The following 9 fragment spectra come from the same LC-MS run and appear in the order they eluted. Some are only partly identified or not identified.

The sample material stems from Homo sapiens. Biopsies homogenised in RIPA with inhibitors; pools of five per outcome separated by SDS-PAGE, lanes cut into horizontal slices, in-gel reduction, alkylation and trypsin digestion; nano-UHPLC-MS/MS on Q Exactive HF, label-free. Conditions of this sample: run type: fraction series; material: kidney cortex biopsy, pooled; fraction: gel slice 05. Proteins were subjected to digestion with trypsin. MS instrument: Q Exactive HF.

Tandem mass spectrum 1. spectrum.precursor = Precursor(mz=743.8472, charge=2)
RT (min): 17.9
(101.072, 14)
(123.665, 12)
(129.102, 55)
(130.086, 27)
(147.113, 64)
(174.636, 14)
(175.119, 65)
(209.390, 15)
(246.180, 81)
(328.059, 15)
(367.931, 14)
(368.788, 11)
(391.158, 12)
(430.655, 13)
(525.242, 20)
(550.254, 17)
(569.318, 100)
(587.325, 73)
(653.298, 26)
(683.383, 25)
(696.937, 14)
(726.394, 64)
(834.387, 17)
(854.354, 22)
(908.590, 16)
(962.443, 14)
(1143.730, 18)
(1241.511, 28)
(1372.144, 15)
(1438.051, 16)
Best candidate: TSQAHQSNSNADVK
Confidence: probable, 90%
Formula: C58H95N21O25; Species: Homo sapiens; Order taken from the database: T1-A4, S7-D12
Annotation: Imm-Q = 101.072, y1-18 = 129.102, y1-17 = 130.086, y1 = 147.113, y2 = 246.180, b5 = 525.242, y10(2+) = 550.254, b6 = 653.298, y8 = 834.387, y9 = 962.443, b12 = 1241.511

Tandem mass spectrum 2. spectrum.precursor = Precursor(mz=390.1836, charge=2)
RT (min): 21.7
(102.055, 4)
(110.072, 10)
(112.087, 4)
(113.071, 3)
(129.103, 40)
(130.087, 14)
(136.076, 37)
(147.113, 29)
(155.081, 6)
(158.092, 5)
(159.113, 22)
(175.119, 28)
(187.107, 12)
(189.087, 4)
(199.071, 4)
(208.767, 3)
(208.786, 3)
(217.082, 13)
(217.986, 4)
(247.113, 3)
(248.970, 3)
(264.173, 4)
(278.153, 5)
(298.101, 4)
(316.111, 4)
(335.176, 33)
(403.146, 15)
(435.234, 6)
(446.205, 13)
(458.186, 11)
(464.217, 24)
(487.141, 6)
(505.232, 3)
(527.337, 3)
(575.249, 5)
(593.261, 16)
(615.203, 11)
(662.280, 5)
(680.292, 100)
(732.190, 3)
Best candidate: VSEEGMK
Confidence: confident, 99%
Formula: C31H54N8O13S; Species: Homo sapiens; Order taken from the database: none
Annotation: Imm-E = 102.055, y1-18 = 129.103, y1-17 = 130.087, y1 = 147.113, a2 = 159.113, b2 = 187.107, int. SE-28 = 189.087, int. SE-18 = 199.071, int. SE = 217.082, y2 = 278.153, int. EEG-18 = 298.101, int. EEG = 316.111, y3 = 335.176, int. SEEG = 403.146, y4-18 = 446.205, y4 = 464.217, y5-18 = 575.249, y5 = 593.261, y6-18 = 662.280, y6 = 680.292

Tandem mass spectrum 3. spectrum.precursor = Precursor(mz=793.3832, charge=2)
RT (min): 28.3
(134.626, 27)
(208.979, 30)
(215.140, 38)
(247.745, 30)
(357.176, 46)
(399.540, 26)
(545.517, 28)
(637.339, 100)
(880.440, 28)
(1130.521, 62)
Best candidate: IENVSYQDKGNYR
Confidence: probable, 90%
Formula: C68H104N20O24; Species: Homo sapiens; Order taken from the database: I1-N3, S5-Y6, Q7-D8, K9-R13
Annotation: a2 = 215.140, b3 = 357.176, y5 = 637.339, y7 = 880.440, y9 = 1130.521

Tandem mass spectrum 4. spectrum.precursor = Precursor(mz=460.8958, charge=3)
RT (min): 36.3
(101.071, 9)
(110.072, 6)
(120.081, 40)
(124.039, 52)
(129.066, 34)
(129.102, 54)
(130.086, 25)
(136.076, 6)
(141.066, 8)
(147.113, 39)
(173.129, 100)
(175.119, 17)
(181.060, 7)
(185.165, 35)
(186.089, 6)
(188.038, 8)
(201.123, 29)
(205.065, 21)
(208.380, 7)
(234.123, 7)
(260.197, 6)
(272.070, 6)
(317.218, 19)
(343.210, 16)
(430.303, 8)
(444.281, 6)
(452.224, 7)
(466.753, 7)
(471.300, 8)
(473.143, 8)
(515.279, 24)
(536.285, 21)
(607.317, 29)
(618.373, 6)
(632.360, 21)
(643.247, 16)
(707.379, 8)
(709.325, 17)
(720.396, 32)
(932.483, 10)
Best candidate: GM[Oxidation]FPGEQFKPAR
Confidence: confident, 99%
Formula: C62H93N17O17S; Species: Homo sapiens; Order taken from the database: G1-M2, G5-Q7, P10-A11
Annotation: Imm-Q = 101.071, Imm-F = 120.081, b2-64 = 141.066, y1 = 175.119, b2 = 205.065, y3 = 343.210, y8(2+) = 466.753, y4 = 471.300, y9(2+) = 515.279, y5 = 618.373

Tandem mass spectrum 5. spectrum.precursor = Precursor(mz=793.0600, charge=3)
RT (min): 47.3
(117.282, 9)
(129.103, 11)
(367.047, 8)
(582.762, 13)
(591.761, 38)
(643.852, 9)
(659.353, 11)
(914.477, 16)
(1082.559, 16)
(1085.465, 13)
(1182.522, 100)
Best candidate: KTAAGVMPSAPAIPGTNMYNTER
Confidence: possible, 60%
Not ruled out: anything else (possible, 40%)
Annotation: y10-18(2+) = 582.762, y10(2+) = 591.761, b7 = 659.353, b10 = 914.477, b12 = 1082.559, y9 = 1085.465, y10 = 1182.522

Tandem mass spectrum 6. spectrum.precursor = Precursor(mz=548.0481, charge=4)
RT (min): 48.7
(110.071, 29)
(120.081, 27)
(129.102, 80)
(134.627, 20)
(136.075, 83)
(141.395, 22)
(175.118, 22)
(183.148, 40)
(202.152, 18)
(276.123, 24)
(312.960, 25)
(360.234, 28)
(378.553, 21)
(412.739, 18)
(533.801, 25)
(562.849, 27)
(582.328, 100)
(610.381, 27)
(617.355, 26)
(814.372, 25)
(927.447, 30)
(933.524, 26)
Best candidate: AGLQDASGNLVPLEDVHIKGR
Confidence: probable, 90%
Formula: C94H157N29O31; Species: Homo sapiens; Order taken from the database: A1-N9, L13-E14, D15-V16, H17-I18, K19-G20
Annotation: Imm-H = 110.071, y1 = 175.118, y3 = 360.234, y7(2+) = 412.739, y9(2+) = 533.801, y10(2+) = 582.328, y5 = 610.381, b9 = 814.372, b10 = 927.447

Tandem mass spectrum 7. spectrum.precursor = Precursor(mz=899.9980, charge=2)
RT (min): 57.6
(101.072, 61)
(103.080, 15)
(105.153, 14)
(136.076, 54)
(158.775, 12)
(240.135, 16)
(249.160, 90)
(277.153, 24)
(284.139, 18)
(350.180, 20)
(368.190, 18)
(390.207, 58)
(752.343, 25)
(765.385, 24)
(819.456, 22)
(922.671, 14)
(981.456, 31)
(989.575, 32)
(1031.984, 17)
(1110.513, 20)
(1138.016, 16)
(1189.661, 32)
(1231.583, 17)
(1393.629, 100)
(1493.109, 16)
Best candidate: [Gln->pyro-Glu]-QKQLESLGISLQSSGIK
Confidence: probable, 90%
Formula: C78H135N21O27; Species: Homo sapiens; Order taken from the database: Q1-K2, L4-E5, S6-L7, G8-I9, S10-K17
Annotation: Imm-Q = 101.072, b2 = 240.135, b3-18 = 350.180, b3 = 368.190, y8 = 819.456, y10 = 989.575, y12 = 1189.661
Further peaks fit a co-eluting peptide: YIQPWESEFIDSQR (2+), giving b2 = 277.153, y3 = 390.207, y6 = 765.385, y8 = 981.456, y11 = 1393.629

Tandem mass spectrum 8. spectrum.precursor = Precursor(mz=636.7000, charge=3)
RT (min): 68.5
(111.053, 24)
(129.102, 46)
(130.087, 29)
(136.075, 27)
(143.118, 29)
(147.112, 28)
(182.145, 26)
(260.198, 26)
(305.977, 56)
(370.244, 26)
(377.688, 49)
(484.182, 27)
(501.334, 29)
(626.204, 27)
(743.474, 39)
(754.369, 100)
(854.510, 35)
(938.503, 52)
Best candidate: APKDQVDIAVQELLQLK
Confidence: probable, 90%
Formula: C85H146N22O27; Species: Homo sapiens; Order taken from the database: A1-D7, I8-A9, V10-Q11, E12-L13, L14-Q15
Annotation: y1-18 = 129.102, y1-17 = 130.087, y1 = 147.112, y2 = 260.198, y3-18 = 370.244, b7(2+) = 377.688, y4 = 501.334, y6 = 743.474, b7 = 754.369, y7-17 = 854.510, b9 = 938.503

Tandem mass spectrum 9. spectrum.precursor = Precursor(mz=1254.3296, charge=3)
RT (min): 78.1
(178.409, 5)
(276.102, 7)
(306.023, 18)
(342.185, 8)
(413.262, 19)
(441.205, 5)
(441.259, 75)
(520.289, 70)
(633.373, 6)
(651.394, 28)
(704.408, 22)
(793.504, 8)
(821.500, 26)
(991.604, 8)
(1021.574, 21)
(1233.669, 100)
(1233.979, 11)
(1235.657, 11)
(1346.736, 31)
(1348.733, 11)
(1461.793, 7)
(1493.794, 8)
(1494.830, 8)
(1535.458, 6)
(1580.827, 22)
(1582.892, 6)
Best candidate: RGGAVPIGIGIGNADITEM[Oxidation]QTISFIPDFAVAIPTFR
Confidence: probable, 90%
Formula: C170H270N44O50S; Species: Homo sapiens; Order taken from the database: R1-A4, P6-I7, G8-I9, G10-I11, G12-D15, T17-I22, P26-D27, F28-V30, P33-R36
Annotation: int. M[Oxidation]Q = 276.102, b4 = 342.185, a5 = 413.262, b5 = 441.259, y4 = 520.289, y5 = 633.373, b7 = 651.394, y6 = 704.408, a9 = 793.504, b9 = 821.500, b11 = 991.604, y9 = 1021.574, y11 = 1233.669, y12 = 1346.736, b15 = 1348.733, b16 = 1461.793, y13 = 1493.794, y14 = 1580.827